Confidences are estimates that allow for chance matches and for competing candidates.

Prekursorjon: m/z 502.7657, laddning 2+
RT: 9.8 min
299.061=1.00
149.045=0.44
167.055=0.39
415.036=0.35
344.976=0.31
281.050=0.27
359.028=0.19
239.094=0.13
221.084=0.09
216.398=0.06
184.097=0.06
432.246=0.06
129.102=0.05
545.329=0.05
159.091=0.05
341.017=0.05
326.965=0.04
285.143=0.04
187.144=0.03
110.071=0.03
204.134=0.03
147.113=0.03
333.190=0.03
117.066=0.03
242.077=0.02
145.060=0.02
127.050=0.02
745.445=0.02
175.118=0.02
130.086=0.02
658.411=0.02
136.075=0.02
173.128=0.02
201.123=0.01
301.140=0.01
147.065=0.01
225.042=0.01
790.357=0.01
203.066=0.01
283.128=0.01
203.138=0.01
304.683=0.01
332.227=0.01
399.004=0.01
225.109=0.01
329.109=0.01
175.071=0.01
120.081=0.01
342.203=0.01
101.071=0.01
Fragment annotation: 147.113 is y1 | 204.134 is y2 | 432.246 is y3 | 545.329 is y4 | 658.411 is y5 | 745.445 is y6 | 145.060 is b2 | 129.102 is y1-H2O | 130.086 is y1-NH3 | 127.050 is b2-H2O | 242.077 is b3-H2O | 329.109 is b4-H2O | 117.066 is a2
Suggested sequence: GSDSLIK(+100.02)GK (prob. 90%)
Error: -1.7 ppm
Intensity explained: 9%
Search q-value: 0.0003
Species: Mus musculus
Residues whose order the peaks leave open: G1-S2

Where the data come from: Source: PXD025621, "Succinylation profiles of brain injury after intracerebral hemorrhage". Organism: Mus musculus. Sample conditions: strain: C57BL/6; material: brain tissue; treatment: sham (saline injection); time: 3 days after surgery; extract: succinyllysine-enriched peptides. Digest: trypsin. Precursors were fragmented using HCD; instrument: Q Exactive HF.